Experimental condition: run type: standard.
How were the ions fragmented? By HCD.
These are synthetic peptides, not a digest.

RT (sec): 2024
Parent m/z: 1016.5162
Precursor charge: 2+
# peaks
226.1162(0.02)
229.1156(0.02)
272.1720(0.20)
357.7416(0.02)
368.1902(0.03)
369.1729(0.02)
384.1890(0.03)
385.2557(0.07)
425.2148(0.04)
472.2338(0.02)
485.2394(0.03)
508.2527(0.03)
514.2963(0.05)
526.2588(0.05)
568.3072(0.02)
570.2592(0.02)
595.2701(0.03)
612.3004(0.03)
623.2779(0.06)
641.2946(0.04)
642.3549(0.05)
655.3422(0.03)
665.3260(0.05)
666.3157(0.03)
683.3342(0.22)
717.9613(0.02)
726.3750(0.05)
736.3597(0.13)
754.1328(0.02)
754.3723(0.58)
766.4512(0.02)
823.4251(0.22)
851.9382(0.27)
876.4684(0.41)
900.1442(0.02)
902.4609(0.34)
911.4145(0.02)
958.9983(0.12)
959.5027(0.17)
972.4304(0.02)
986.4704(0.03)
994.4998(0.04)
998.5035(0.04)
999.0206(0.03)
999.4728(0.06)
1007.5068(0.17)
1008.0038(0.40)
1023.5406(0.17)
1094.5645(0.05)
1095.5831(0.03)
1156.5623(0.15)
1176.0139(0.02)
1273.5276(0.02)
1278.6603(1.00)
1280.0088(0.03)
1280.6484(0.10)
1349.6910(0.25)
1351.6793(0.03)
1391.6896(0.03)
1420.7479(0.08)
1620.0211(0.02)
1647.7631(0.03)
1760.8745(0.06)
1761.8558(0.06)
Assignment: DITGPQAAPSAFPHQELPR
Estimated confidence: very high, 99%
Modified residues: none; Theoretical neutral mass: 2031.0174 Da; Mass error: +0.2 ppm; Cleavages seen: 14 of 18; Measured neutral mass: 2031.018 Da
Labelled peaks: 226.1162 PQ internal; 229.1156 b2; 272.1720 y2; 368.1902 PQAA internal; 369.1729 b4-H2O; 384.1890 TGPQ internal; 385.2557 y3; 508.2527 HQEL internal; 514.2963 y4; 595.2701 b6-NH3; 612.3004 b6; 642.3549 y5; 655.3422 a7; 665.3260 b7-H2O; 666.3157 b7-NH3; 683.3342 b7; 726.3750 a8; 736.3597 b8-H2O; 754.3723 b8; 823.4251 y15^2; 851.9382 y16^2; 876.4684 y7; 902.4609 y17^2; 958.9983 y18^2; 959.5027 y18^2 M+1; 1007.5068 precursor-H2O^2; 1008.0038 precursor-NH3^2; 1023.5406 y8; 1094.5645 y9; 1156.5623 b12; 1278.6603 y11; 1349.6910 y12; 1420.7479 y13; 1647.7631 b16; 1760.8745 b17